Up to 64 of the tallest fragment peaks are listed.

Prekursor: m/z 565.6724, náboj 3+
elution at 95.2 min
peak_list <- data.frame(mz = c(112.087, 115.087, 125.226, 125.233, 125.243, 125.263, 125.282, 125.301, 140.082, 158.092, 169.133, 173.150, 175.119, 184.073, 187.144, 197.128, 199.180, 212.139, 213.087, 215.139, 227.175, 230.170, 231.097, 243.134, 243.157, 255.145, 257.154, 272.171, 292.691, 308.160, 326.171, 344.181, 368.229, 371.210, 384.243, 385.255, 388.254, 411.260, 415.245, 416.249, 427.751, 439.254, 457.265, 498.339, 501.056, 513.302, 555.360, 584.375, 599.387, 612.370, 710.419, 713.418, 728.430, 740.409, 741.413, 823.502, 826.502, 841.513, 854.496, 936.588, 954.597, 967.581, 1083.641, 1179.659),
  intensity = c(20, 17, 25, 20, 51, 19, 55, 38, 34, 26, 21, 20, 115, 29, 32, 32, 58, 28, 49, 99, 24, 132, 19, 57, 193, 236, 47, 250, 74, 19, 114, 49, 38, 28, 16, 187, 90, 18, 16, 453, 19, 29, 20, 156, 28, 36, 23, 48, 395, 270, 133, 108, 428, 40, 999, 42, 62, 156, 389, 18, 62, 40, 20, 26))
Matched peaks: 112.087 [immonium R-NH3], 158.092 [y1-NH3], 169.133 [PV-CO internal], 175.119 [y1], 187.144 [TL-CO internal], 197.128 [PV internal], 199.180 [LL-CO internal], 213.087 [ET-H2O internal], 215.139 [TL internal], 227.175 [LL internal], 230.170 [whole tag], 231.097 [ET internal], 243.134 [EL internal], 255.145 [y2-NH3], 272.171 [y2], 308.160 [PVE-H2O internal], 326.171 [PVE internal], 344.181 [LET internal], 368.229 [y3-NH3], 385.255 [y3], 388.254 [a1], 416.249 [b1], 439.254 [PVEL internal], 457.265 [LLET internal], 498.339 [y4], 513.302 [b2], 584.375 [a3], 599.387 [y5], 612.370 [b3], 710.419 [y6-H2O], 713.418 [a4], 728.430 [y6], 741.413 [b4], 823.502 [y7-H2O], 826.502 [a5], 841.513 [y7], 854.496 [b5], 936.588 [y8-H2O], 954.597 [y8], 967.581 [b6], 1083.641 [y9], 1179.659 [b8-H2O]
Proposed sequence: [+229.1629]-WPVELLETLLPR (confidence 99%)
Modifications: a TMT 6/10/11-plex tag on the N-terminus; Molecular formula: C78[13C]4H132N17[15N]O20; Calculated mass: 1693.9970 Da; Cleavages seen: 11 of 11; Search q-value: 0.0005; Source protein: Alpha-1,4 glucan phosphorylase (PYGL, A0A8C5C432); Protein positions: 386-397; Measured neutral mass: 1693.995 Da; Residues the ladder does not order: none

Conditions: The material is from Gadus morhua. The sample: material: liver. Proteins were digested with trypsin. Tandem mass spectra were obtained on Q Exactive by means of HCD fragmentation.